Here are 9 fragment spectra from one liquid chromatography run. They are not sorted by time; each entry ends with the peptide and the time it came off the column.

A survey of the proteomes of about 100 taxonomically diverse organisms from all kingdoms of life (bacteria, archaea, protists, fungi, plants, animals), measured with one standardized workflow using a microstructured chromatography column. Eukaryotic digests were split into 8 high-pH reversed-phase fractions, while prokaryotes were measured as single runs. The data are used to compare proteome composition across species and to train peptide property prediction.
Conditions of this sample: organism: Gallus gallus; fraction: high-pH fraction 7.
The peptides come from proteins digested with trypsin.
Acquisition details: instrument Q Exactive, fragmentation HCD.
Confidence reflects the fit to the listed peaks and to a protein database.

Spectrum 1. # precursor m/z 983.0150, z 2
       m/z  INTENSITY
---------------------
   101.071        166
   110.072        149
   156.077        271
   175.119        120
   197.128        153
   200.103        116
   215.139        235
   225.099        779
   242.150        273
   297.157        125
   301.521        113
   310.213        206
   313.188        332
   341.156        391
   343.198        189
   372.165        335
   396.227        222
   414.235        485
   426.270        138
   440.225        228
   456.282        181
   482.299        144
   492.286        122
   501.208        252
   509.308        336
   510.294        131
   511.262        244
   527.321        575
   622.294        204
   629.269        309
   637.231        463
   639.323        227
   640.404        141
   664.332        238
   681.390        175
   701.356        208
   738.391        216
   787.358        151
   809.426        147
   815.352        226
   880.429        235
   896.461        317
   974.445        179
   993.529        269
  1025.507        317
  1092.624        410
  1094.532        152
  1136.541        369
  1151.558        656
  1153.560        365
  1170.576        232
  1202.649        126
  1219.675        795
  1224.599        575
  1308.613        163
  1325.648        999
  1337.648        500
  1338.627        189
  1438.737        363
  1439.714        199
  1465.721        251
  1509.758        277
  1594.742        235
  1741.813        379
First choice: ITLQAITAQESAVQAVNAH
Match confidence: highly likely, 90%
Ions assigned: 101.071 (immonium Q), 110.072 (immonium H), 156.077 (y1), 197.128 (b2-H2O), 200.103 (int(QA)), 215.139 (b2), 242.150 (int(LQ)), 310.213 (b3-H2O), 313.188 (int(LQA)), 341.156 (y3), 343.198 (int(TLQ)), 414.235 (int(TLQA)), 426.270 (int(LQAI)), 440.225 (y4), 456.282 (b4), 509.308 (b5-H2O), 510.294 (b5-NH3), 511.262 (y5), 527.321 (b5), 622.294 (y6-NH3), 639.323 (y6), 640.404 (b6), 738.391 (y7), 809.426 (y8), 896.461 (y9), 1025.507 (y10), 1136.541 (y11-NH3), 1153.560 (y11), 1224.599 (y12), 1308.613 (y13-NH3), 1325.648 (y13), 1438.737 (y14), 1509.758 (y15)
tR = 137.4 min

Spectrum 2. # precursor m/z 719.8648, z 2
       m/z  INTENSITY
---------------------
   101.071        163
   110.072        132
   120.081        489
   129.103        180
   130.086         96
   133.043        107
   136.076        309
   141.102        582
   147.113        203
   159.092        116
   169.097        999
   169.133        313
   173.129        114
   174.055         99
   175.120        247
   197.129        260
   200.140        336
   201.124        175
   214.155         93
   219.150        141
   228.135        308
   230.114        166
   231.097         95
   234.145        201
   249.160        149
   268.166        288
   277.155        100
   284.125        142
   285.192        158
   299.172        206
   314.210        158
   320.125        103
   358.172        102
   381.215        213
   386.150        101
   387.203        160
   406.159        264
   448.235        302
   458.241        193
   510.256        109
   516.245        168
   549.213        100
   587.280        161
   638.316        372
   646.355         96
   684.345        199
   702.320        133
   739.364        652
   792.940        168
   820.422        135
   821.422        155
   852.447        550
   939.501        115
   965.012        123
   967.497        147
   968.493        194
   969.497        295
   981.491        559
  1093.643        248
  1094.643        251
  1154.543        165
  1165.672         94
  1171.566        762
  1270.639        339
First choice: APVW[+3.9949]EITGAEFSK
Match confidence: highly likely, 90%
Ions assigned: 120.081 (immonium F), 129.103 (y1-H2O), 130.086 (y1-NH3), 141.102 (a2), 147.113 (y1), 159.092 (immonium W), 169.097 (b2), 169.133 (int(PV-CO)), 197.129 (int(PV)), 230.114 (int(TGA)), 234.145 (y2), 268.166 (b3), 320.125 (int(W[+3.9949]E)), 381.215 (y3), 387.203 (int(PVW[+3.9949])), 458.241 (b4), 510.256 (y4), 516.245 (int(PVW[+3.9949]E)), 587.280 (b5), 638.316 (y6), 684.345 (y12^2+), 739.364 (y7), 852.447 (y8), 981.491 (y9), 1154.543 (y10-NH3), 1171.566 (y10), 1270.639 (y11)
tR = 132.1 min

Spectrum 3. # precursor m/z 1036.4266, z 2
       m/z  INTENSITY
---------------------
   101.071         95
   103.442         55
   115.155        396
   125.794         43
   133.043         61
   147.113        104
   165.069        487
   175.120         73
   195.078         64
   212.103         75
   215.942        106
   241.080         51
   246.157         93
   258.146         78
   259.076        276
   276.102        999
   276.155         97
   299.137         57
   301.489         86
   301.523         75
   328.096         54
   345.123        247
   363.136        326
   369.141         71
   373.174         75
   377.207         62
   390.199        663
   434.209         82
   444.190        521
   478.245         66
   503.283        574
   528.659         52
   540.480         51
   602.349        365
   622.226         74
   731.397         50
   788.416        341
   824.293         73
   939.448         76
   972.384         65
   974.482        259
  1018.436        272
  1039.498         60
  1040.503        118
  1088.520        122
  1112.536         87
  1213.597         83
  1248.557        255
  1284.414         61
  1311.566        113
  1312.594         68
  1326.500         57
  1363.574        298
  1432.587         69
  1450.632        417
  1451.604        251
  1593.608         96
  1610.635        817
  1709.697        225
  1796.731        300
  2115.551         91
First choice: M[+15.9949]QSVC[+57.0215]SDC[+57.0215]NGEGEVINEK
Match confidence: almost certain, 99%
Ions assigned: 101.071 (immonium Q), 133.043 (immonium C(cam)), 147.113 (y1), 212.103 (b2-CH4SO), 258.146 (y2-H2O), 259.076 (b2-NH3), 276.102 (b2), 276.155 (y2), 299.137 (b3-CH4SO), 345.123 (b3-H2O), 363.136 (b3), 373.174 (y3-NH3), 390.199 (y3), 444.190 (b4-H2O), 503.283 (y4), 602.349 (y5), 622.226 (b5), 731.397 (y6), 788.416 (y7), 824.293 (b7), 974.482 (y9), 1088.520 (y10), 1248.557 (y11), 1284.414 (b11), 1363.574 (y12), 1432.587 (y13-H2O), 1450.632 (y13), 1593.608 (y14-NH3), 1610.635 (y14), 1709.697 (y15), 1796.731 (y16)
tR = 58.4 min

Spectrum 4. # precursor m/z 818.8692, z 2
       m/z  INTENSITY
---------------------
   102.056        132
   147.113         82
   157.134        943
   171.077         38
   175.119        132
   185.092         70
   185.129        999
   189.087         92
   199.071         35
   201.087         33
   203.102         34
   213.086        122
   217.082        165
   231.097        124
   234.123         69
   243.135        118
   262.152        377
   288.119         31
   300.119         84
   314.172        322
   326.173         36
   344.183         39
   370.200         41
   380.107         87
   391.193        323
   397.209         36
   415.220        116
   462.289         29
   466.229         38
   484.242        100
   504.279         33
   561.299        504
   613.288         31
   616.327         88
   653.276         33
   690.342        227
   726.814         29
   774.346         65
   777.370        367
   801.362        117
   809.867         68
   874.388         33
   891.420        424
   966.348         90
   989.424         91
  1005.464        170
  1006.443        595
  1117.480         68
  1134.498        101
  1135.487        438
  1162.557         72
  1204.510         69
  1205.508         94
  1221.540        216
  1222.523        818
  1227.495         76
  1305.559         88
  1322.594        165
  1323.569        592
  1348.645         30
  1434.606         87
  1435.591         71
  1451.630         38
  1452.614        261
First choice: ALETSEN[+0.9840]NSEGLESR
Match confidence: almost certain, 99%
Ions assigned: 102.056 (immonium E), 157.134 (a2), 171.077 (int(TS-H2O)), 175.119 (y1), 185.129 (b2), 189.087 (int(TS)), 199.071 (int(SE-H2O)), 203.102 (int(ET-CO)), 213.086 (int(ET-H2O)), 217.082 (int(SE)), 231.097 (int(ET)), 243.135 (int(LE)), 262.152 (y2), 314.172 (b3), 326.173 (int(LET-H2O)), 344.183 (int(LET)), 391.193 (y3), 397.209 (b4-H2O), 415.220 (b4), 484.242 (b5-H2O), 504.279 (y4), 561.299 (y5), 613.288 (b6-H2O), 690.342 (y6), 726.814 (y13^2+), 774.346 (y14-H2O^2+), 777.370 (y7), 809.867 (parent-H2O^2+), 874.388 (y8-NH3), 891.420 (y8), 989.424 (y9-NH3), 1006.443 (y9), 1117.480 (y10-H2O), 1135.487 (y10), 1204.510 (y11-H2O), 1205.508 (y11-H2O iso1), 1222.523 (y11), 1305.559 (y12-H2O), 1323.569 (y12), 1434.606 (y13-H2O), 1435.591 (y13-NH3), 1452.614 (y13)
tR = 54.4 min

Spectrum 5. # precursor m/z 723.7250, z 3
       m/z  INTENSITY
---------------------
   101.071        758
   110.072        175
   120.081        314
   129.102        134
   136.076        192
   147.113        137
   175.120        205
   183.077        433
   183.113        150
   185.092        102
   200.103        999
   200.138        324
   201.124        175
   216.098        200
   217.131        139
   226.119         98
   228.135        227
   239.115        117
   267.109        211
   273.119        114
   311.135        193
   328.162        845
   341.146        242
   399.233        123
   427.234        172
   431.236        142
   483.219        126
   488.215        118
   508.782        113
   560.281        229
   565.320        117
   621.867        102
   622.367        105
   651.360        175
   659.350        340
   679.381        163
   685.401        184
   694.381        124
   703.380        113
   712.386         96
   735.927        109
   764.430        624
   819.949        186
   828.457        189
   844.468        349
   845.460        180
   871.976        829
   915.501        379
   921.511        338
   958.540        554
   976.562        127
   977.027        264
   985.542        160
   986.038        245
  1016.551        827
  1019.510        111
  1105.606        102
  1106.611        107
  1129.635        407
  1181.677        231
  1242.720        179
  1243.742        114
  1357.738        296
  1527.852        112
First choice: AQQVSQGLDLLTAK[+57.0215]VENAAR
Match confidence: highly likely, 90%
Ions assigned: 101.071 (immonium Q), 175.120 (y1), 183.077 (b2-NH3), 200.103 (b2), 200.138 (int(QV-CO)), 216.098 (int(SQ)), 228.135 (int(QV)), 273.119 (int(SQG)), 311.135 (b3-NH3), 328.162 (b3), 427.234 (b4), 431.236 (y4), 508.782 (y9^2+), 560.281 (y5), 565.320 (y10^2+), 621.867 (y11^2+), 622.367 (y11^2+ iso1), 659.350 (y6), 679.381 (y12^2+), 735.927 (y13^2+), 764.430 (y14^2+), 819.949 (y15-NH3^2+), 828.457 (y15^2+), 844.468 (y7), 871.976 (y16^2+), 915.501 (y8), 921.511 (y17^2+), 977.027 (y18-NH3^2+), 985.542 (y18^2+), 986.038 (y18^2+ iso1), 1016.551 (y9), 1129.635 (y10), 1242.720 (y11), 1357.738 (y12), 1527.852 (y14)
tR = 143.9 min

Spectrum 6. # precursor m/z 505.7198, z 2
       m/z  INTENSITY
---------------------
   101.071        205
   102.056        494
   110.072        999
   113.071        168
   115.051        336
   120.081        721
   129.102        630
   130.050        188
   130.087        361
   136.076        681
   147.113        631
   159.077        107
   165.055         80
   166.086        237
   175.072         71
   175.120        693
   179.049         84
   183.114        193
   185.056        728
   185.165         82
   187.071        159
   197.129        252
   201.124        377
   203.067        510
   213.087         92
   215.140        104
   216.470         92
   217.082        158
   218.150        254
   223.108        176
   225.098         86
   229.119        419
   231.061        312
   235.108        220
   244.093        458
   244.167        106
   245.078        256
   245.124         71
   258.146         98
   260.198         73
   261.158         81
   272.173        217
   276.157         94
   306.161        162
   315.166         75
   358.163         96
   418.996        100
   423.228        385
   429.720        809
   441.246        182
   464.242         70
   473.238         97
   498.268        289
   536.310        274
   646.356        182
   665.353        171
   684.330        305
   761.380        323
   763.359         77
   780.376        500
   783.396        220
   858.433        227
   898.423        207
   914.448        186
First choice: DDDEIFEK
Match confidence: almost certain, 99%
Ions assigned: 102.056 (immonium E), 120.081 (immonium F), 129.102 (y1-H2O), 130.087 (y1-NH3), 147.113 (y1), 203.067 (a2), 231.061 (b2), 258.146 (y2-H2O), 276.157 (y2), 358.163 (int(DEI)), 423.228 (y3), 536.310 (y4), 665.353 (y5), 763.359 (y6-NH3), 780.376 (y6)
tR = 60.9 min

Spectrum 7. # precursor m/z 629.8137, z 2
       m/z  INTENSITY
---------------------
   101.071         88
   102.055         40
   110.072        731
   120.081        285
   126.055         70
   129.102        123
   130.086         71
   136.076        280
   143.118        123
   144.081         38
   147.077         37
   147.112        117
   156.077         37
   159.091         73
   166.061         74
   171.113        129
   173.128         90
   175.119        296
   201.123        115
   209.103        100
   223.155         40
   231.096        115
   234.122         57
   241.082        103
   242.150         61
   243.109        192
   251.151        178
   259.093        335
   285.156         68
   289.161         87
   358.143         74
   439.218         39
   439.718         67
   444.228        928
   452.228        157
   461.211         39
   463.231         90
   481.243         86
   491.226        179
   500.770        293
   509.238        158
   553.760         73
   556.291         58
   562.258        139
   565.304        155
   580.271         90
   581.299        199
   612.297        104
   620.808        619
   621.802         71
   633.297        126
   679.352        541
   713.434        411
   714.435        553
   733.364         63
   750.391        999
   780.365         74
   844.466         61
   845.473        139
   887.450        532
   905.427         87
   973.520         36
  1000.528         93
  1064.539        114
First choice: EEIHANLYNR
Match confidence: almost certain, 99%
Ions assigned: 102.055 (a1), 110.072 (immonium H), 136.076 (immonium Y), 175.119 (y1), 209.103 (int(HA)), 223.155 (int(IH-CO)), 231.096 (a2), 241.082 (b2-H2O), 251.151 (int(IH)), 259.093 (b2), 289.161 (y2), 444.228 (y7^2+), 452.228 (y3), 481.243 (a4), 491.226 (b4-H2O), 500.770 (y8^2+), 509.238 (b4), 556.291 (y9-H2O^2+), 562.258 (b5-H2O), 565.304 (y4), 580.271 (b5), 620.808 (parent-H2O^2+), 679.352 (y5), 733.364 (y6-NH3), 750.391 (y6), 887.450 (y7), 1000.528 (y8)
tR = 102.7 min

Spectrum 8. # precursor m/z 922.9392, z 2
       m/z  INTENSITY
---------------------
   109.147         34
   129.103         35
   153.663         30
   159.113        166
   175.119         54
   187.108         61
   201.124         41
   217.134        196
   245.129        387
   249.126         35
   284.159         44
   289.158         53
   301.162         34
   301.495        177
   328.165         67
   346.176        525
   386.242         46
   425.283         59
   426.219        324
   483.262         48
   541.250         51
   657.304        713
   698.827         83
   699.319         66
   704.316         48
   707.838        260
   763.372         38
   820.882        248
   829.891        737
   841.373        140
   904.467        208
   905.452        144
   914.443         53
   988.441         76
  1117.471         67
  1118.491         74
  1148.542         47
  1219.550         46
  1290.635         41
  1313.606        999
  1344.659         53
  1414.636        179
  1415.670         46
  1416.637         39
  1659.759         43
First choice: SVPFTPVEFHYDHNR
Match confidence: almost certain, 99%
Ions assigned: 159.113 (a2), 175.119 (y1), 187.108 (b2), 217.134 (int(PF-CO)), 245.129 (int(PF)), 249.126 (int(FT)), 284.159 (b3), 289.158 (y2), 328.165 (int(PFT-H2O)), 346.176 (int(PFT)), 426.219 (y3), 541.250 (y4), 657.304 (y10^2+), 698.827 (y11-H2O^2+), 699.319 (y11-NH3^2+), 704.316 (y5), 707.838 (y11^2+), 820.882 (y13-H2O^2+), 829.891 (y13^2+), 841.373 (y6), 914.443 (parent-NH3^2+), 988.441 (y7), 1117.471 (y8), 1313.606 (y10), 1414.636 (y11)
tR = 108.2 min

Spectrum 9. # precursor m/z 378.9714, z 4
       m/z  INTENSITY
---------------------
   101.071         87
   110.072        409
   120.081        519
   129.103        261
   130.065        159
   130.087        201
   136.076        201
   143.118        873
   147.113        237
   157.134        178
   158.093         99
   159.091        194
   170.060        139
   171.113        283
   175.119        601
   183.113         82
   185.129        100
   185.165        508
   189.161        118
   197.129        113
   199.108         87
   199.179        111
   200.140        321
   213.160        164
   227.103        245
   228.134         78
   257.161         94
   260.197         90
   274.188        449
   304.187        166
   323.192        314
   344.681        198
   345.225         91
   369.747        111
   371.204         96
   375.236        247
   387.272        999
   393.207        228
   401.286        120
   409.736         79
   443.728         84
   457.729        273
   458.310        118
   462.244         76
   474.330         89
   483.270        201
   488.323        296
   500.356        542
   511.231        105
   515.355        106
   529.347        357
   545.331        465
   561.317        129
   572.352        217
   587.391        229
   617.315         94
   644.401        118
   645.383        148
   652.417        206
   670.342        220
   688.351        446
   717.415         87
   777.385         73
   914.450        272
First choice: ALHHGTAPEVLLVR
Match confidence: almost certain, 99%
Ions assigned: 110.072 (immonium H), 157.134 (a2), 158.093 (y1-NH3), 175.119 (y1), 185.129 (b2), 257.161 (y2-NH3), 274.188 (y2), 344.681 (b7^2+), 387.272 (y3), 393.207 (b8^2+), 457.729 (b9^2+), 500.356 (y4), 617.315 (b6), 670.342 (b7-H2O), 688.351 (b7), 914.450 (b9)
tR = 84.9 min